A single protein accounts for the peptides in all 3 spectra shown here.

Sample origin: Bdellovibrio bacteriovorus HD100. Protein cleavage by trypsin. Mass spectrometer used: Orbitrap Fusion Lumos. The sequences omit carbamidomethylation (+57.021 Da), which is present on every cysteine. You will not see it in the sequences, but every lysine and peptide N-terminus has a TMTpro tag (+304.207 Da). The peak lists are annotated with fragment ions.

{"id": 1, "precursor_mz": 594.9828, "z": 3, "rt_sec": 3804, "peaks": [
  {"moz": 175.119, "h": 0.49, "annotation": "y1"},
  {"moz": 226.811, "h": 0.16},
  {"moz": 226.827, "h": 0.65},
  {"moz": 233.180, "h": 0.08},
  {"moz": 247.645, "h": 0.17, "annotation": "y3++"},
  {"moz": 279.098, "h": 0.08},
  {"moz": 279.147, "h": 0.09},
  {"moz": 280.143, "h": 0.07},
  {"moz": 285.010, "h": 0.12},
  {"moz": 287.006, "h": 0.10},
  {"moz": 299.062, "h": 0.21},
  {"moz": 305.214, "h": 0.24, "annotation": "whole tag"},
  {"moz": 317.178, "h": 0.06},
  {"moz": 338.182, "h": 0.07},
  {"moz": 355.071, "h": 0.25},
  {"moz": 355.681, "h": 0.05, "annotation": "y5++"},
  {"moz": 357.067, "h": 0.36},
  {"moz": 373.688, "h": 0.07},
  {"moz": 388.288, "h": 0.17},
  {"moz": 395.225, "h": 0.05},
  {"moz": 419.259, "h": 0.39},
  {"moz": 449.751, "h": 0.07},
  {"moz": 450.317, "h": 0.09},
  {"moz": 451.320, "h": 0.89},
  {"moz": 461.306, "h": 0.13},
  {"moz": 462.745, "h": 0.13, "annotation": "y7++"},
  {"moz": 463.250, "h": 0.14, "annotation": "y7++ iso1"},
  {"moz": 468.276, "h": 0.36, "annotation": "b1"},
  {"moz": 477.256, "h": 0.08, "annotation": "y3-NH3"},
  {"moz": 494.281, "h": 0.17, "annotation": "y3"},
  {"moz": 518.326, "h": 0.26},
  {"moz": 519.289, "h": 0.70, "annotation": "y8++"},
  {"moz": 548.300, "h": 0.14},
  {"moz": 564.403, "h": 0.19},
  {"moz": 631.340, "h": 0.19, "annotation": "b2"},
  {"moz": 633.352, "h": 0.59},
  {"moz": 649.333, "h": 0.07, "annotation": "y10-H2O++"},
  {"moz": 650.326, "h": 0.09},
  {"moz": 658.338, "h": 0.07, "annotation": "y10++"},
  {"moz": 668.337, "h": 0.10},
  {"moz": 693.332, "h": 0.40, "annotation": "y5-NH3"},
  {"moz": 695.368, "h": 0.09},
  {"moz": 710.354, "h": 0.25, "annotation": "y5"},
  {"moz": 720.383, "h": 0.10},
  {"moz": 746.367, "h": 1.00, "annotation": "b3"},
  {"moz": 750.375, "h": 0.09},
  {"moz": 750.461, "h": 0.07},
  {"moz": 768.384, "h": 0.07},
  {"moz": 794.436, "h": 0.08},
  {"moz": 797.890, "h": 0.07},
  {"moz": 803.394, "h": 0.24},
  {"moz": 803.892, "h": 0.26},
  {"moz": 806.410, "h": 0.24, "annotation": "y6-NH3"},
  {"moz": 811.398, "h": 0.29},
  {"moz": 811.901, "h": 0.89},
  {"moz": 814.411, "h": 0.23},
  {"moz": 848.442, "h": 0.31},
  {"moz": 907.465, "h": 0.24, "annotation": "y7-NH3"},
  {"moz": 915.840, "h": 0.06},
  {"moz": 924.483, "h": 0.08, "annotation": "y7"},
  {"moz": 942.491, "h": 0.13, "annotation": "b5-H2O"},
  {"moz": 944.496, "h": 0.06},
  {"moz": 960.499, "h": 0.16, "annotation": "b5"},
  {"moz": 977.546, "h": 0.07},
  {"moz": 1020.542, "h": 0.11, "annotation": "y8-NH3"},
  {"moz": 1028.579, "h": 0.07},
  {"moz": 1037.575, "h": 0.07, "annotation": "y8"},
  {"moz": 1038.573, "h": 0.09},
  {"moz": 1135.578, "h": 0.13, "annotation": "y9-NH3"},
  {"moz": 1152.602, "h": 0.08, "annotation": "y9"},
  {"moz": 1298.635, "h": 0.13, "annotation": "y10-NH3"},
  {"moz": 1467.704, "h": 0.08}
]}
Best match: YYDLTLSEYRR
Reliability: firm

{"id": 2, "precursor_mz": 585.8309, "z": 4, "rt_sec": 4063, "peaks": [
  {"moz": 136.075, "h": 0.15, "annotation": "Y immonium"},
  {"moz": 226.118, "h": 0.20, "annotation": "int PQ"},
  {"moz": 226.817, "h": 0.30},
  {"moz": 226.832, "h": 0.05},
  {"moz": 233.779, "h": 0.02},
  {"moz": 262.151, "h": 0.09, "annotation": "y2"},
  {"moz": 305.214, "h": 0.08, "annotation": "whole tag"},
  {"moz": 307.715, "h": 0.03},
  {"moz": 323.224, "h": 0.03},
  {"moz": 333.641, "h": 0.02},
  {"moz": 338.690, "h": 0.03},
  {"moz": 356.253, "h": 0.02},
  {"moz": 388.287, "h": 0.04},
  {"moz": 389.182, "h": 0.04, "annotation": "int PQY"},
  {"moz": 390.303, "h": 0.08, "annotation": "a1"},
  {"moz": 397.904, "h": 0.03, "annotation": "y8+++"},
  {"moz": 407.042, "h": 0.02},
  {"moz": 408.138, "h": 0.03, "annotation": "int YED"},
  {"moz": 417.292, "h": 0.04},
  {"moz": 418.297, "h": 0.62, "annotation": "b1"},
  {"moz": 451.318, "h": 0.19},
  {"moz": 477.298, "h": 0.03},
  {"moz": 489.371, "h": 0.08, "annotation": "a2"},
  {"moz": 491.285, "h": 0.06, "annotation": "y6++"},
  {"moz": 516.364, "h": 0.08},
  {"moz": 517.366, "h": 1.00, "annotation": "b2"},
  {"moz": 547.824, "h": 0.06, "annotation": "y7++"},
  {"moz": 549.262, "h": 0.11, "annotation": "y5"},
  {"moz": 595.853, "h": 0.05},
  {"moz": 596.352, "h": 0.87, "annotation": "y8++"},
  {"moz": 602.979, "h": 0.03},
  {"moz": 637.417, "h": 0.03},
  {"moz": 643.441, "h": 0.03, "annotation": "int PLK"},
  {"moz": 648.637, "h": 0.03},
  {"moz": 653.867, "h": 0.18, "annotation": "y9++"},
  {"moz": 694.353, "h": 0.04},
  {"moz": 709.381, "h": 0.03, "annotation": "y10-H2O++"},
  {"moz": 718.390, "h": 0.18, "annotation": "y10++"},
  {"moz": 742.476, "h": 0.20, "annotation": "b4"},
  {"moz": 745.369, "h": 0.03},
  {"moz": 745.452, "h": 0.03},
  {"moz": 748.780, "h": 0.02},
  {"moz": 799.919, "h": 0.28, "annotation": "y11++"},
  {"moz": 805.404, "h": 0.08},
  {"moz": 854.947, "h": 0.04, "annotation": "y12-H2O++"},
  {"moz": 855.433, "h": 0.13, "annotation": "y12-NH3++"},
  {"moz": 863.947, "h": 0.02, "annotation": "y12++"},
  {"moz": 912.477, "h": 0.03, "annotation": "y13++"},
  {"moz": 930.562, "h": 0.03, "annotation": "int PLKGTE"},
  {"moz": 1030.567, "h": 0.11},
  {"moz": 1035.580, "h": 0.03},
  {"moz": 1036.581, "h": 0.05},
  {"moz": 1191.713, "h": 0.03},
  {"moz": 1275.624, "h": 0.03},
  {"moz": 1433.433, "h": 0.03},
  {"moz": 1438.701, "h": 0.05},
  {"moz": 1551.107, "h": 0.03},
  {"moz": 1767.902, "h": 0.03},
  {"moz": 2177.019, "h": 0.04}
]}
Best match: LVPQYEDPLKGTESR
Reliability: firm

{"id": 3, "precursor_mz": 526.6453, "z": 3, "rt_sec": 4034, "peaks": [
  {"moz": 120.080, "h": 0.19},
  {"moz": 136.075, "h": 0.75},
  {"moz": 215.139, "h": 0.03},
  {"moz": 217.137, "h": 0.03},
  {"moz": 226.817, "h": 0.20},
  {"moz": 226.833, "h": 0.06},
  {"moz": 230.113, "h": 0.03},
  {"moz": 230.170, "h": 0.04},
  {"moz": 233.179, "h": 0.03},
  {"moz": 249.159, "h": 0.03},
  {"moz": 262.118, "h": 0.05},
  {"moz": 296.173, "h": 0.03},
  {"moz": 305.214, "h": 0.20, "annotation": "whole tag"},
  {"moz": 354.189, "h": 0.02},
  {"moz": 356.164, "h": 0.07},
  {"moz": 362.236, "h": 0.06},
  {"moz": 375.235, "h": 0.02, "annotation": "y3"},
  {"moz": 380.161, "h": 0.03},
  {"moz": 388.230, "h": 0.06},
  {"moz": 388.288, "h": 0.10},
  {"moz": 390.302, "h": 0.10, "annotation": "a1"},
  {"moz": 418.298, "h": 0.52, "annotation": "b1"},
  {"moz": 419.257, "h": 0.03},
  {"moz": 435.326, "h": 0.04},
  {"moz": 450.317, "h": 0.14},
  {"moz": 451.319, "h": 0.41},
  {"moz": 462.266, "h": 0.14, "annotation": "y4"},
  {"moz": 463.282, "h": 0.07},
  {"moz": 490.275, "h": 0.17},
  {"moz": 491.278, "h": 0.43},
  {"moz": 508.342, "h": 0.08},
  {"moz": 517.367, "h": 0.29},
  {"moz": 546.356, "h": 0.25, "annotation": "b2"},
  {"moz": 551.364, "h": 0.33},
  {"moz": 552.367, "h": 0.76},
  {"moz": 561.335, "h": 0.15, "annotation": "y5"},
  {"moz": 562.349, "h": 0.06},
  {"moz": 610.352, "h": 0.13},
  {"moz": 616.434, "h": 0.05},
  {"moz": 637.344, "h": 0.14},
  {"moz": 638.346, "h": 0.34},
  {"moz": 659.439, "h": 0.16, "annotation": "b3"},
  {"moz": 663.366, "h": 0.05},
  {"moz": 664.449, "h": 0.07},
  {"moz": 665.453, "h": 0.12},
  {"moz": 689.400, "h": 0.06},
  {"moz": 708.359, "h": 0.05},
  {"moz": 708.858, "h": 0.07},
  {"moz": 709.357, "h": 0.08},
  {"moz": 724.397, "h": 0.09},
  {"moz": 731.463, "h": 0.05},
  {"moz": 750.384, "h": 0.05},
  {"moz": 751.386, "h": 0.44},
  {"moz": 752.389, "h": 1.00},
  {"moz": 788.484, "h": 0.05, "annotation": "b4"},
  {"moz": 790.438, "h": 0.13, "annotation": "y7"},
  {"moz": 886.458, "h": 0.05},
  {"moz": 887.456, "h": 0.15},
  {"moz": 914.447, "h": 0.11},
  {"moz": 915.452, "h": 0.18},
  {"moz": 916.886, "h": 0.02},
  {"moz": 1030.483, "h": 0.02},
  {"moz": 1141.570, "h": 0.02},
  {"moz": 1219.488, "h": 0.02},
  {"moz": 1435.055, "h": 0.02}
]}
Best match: LQLETQVSSLR
Reliability: firm

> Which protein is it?
HAS ABC exporter outer membrane component (has, Q6MKZ8).

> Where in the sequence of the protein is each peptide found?
LVPQYEDPLKGTESR (268-282), LQLETQVSSLR (320-330), YYDLTLSEYRR (353-363).

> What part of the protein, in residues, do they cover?
9% coverage, from 37 of 404 residues.